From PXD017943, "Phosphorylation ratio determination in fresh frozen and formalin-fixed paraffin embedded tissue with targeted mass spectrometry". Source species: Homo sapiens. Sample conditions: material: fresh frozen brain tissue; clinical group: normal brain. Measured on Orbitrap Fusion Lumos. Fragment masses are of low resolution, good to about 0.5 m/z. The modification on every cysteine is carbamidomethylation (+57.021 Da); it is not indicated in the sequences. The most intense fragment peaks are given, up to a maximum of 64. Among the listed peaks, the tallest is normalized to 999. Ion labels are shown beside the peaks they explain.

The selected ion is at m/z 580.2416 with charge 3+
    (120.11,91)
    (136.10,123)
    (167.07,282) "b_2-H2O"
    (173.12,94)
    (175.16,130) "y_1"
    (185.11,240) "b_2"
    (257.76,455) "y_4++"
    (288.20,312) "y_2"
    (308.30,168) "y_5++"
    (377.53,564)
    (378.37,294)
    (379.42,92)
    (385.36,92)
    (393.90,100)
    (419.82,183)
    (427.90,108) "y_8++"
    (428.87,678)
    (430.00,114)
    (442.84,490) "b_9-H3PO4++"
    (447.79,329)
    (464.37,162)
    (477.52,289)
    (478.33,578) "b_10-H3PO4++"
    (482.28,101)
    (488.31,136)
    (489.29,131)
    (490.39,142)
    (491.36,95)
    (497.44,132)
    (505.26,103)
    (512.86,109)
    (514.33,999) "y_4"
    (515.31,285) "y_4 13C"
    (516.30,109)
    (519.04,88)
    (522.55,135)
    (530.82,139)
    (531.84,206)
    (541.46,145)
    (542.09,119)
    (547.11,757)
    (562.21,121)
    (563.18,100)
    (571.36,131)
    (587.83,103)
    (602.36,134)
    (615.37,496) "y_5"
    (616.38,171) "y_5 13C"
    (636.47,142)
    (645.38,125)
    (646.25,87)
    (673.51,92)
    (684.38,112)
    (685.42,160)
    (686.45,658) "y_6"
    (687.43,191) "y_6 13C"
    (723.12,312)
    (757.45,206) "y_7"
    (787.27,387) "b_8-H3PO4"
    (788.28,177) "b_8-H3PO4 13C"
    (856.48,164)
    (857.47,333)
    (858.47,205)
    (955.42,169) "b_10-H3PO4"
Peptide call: SPS(ph)PPDGS(ph)PAATPEIR
ID confidence: 55%
Also possible: S(ph)PSPPDGS(ph)PAATPEIR, probability 35%; S(ph)PS(ph)PPDGSPAATPEIR, probability 10%
Protein: Myc box-dependent-interacting protein 1 (BIN1, O00499)
Residues: 296-311
Species: Homo sapiens
Precursor neutral mass: 1737.703 Da